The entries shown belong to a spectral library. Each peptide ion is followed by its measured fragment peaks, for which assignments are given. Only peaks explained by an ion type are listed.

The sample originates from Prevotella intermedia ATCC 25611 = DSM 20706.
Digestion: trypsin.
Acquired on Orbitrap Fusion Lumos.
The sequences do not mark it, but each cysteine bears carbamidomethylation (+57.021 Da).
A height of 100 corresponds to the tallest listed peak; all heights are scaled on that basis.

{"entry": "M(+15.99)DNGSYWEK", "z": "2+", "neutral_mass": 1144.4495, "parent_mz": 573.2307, "peakList": [[147.11,100,"y_1"],[129.10,98,"y_1-H2O"],[769.35,98,"y_6"],[883.39,77,"y_7"],[462.24,65,"y_3"],[258.14,61,"y_2-H2O"],[263.07,58,"b_2"],[276.16,47,"y_2"],[136.08,46,"imm(Y)"],[130.09,43,"y_1-NH3"],[998.42,39,"y_8"],[541.74,34,"precursor-CH4SO++ isotope"],[541.23,34,"precursor-CH4SO++"],[199.07,31,"b_2-CH4SO"],[159.09,27,"imm(W)"],[625.30,25,"y_4"],[84.08,23,"imm(K-NH3)"],[712.33,20,"y_5"],[866.37,18,"y_7-NH3"],[564.72,16,"precursor-NH3++"],[245.06,13,"b_2-H2O"],[313.15,12,"y_4++"]]}
Confidence: very strong